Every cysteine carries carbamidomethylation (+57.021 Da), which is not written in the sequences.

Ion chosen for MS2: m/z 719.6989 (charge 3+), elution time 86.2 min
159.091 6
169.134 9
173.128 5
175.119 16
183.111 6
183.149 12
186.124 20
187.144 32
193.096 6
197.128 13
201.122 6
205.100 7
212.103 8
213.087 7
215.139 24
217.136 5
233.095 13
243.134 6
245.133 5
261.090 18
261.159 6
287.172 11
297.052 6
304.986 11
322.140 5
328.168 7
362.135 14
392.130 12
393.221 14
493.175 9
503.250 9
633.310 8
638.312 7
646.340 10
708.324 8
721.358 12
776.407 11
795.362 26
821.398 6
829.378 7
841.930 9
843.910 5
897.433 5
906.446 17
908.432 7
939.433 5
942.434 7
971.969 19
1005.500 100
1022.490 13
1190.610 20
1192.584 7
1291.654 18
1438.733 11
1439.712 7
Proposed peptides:
1. ITMEMLFTGKPISAEDAFR 0.99
Molecular formula: C96H153N23O29S2 | Backbone bonds with an ion: 14 of 18 | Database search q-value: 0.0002 | Neutral mass: 2156.075 Da | Order not shown by the fragments: G9-K10, A14-D16, A17-F18
Annotated peaks: 173.13: internal IS-CO | 175.12: y1 | 183.11: internal IS-H2O | 186.12: internal GK | 187.14: a2 | 197.13: b2-H2O | 201.12: internal IS | 205.10: internal TM-CO | 215.14: b2 | 217.14: internal ML-CO | 233.10: internal TM | 245.13: internal ML | 261.09: internal ME | 261.16: internal LF | 287.17: internal TGK | 328.17: b3-H2O | 362.14: internal TME | 392.13: internal MEM | 393.22: y3 | 493.18: internal TMEM | 503.25: y9^2+ | 646.34: y12^2+ | 708.32: y6 | 776.41: y14^2+ | 795.36: y7 | 841.93: y15^2+ | 897.43: y16-H2O^2+ | 906.45: y16^2+ | 908.43: y8 | 971.97: y17^2+ | 1005.50: y9 | 1022.49: y18^2+ | 1190.61: y11 | 1291.65: y12 | 1438.73: y13

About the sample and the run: Peptides were produced with trypsin as the protease. The peptide ions were fragmented by HCD; the mass spectrometer was Q Exactive HF-X.